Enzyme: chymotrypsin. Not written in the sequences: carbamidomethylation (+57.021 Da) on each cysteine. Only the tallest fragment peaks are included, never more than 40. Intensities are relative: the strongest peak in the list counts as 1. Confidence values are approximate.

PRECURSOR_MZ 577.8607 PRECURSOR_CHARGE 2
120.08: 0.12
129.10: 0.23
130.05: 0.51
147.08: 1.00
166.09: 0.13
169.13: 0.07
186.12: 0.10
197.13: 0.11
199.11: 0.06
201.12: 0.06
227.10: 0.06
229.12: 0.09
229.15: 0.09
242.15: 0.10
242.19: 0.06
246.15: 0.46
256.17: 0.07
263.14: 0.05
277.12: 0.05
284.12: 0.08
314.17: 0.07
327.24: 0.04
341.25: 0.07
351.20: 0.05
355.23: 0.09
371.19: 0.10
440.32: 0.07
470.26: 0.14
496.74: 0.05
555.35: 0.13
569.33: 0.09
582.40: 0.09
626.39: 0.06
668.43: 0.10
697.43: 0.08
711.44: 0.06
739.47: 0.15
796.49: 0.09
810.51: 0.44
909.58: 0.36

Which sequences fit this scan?
#1 LKVVDIAAVVQ - near certain

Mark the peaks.
mz,ion
130.05,y1-NH3
147.08,y1
229.12,y2-NH3
242.15,internal AAV
242.19,b2
246.15,y2
256.17,internal IAA
314.17,internal VVD
327.24,internal KVV
341.25,b3
355.23,internal IAAV
371.19,internal DIAA
440.32,b4
470.26,y5-NH3
555.35,b5
668.43,b6
739.47,b7
810.51,b8
909.58,b9

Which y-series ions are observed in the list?
y1 and y2.

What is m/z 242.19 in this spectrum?
The peak at m/z 242.19 is assigned to b2, which represents the first 2 residues (LK), charge 1+.

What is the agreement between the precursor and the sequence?
Calc. m/z 577.8608, error -0.2 ppm.

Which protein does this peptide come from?
Putative cystathionine gamma-lyase 2 (cth-2, P55216), residues 154 to 164 (shared; other genes: 1).